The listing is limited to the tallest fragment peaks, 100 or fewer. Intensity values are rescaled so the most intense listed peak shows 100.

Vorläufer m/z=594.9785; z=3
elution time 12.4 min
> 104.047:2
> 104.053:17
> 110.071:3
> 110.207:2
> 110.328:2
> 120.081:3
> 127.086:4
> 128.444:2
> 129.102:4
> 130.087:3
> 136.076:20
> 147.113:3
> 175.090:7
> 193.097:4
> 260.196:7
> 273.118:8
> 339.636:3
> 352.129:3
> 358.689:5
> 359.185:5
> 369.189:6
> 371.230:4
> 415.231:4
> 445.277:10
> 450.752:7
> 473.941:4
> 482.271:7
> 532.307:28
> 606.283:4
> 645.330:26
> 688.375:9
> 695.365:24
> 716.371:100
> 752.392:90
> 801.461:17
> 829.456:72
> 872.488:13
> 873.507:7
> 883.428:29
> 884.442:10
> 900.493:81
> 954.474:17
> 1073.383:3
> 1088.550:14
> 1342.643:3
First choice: RPDLYALAMGYSGQLK
Estimated probability: 99%
Close rivals: none
Mods: none
Backbone bonds with an ion: 12 of 15
Residues whose order the peaks leave open: R1-D3, G13-Q14
Peak identities: y1 147.113, y2 260.196, y4 445.277, y5 532.307, y6 695.365, y7 752.392, y8 883.428, y9 954.474, b3 369.189, b4 482.271, b5 645.330, b6 716.371, b6^2 358.689, b7 829.456, b7^2 415.231, b8 900.493, b8^2 450.752, b10 1088.550, y1-H2O 129.102, y1-NH3 130.087, y3-NH3 371.230, a6 688.375, a7 801.461, SGQ internal 273.118, MGY internal 352.129, Imm-M 104.053, Imm-Y 136.076

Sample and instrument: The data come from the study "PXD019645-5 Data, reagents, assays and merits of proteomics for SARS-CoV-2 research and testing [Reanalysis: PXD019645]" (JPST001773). Proteins were digested with trypsin. Mass spectrometer: Orbitrap Fusion Lumos.